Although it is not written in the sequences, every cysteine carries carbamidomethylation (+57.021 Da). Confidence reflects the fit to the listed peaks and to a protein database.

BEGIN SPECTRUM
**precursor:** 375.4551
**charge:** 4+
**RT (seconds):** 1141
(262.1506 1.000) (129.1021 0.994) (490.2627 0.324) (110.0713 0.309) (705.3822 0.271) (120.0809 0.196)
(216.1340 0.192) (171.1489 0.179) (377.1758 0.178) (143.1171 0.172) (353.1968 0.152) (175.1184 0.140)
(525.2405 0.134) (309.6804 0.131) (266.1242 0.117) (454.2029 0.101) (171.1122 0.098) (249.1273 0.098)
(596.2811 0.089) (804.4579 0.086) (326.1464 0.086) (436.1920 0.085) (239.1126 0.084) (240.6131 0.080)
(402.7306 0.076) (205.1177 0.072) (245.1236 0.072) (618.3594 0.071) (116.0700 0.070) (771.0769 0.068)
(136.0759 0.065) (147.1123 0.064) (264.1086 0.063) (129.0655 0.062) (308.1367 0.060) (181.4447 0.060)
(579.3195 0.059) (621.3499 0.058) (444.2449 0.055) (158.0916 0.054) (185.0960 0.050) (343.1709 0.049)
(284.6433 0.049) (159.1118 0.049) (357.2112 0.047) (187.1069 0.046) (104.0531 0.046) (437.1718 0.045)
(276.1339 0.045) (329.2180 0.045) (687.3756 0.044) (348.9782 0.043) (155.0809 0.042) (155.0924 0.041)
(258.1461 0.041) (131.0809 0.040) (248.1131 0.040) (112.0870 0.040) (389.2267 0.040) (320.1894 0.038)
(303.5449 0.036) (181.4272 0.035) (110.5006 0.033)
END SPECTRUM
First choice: STHQAAVVSKIDSR, almost certain
Mods: none; Chemical formula: C62H107N21O22; Monoisotopic mass: 1497.7900 Da; Explained intensity: 61%; Bonds covered: 11 of 13; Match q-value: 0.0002
Matched peaks: imm(H) (110.0713); imm(R-17) (112.0870); AV-28 internal (143.1171); y1-17 (158.0916); VS-28 internal (159.1118); AV internal (171.1122); y1 (175.1184); VS internal (187.1069); SK internal (216.1340); TH internal (239.1126); y2-17 (245.1236); y2 (262.1506); HQ internal (266.1242); b3-18 (308.1367); y5(2+) (309.6804); b3 (326.1464); SKI internal (329.2180); y6(2+) (353.1968); KID internal (357.2112); y3 (377.1758); y7(2+) (402.7306); b4-18 (436.1920); b4-17 (437.1718); SKID internal (444.2449); b4 (454.2029); y4 (490.2627); b5 (525.2405); b6 (596.2811); y5 (618.3594); y6-18 (687.3756); y6 (705.3822); y7 (804.4579)

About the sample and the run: The sample derives from Mus musculus. The sample was digested using trypsin. Instrument of acquisition: Q Exactive.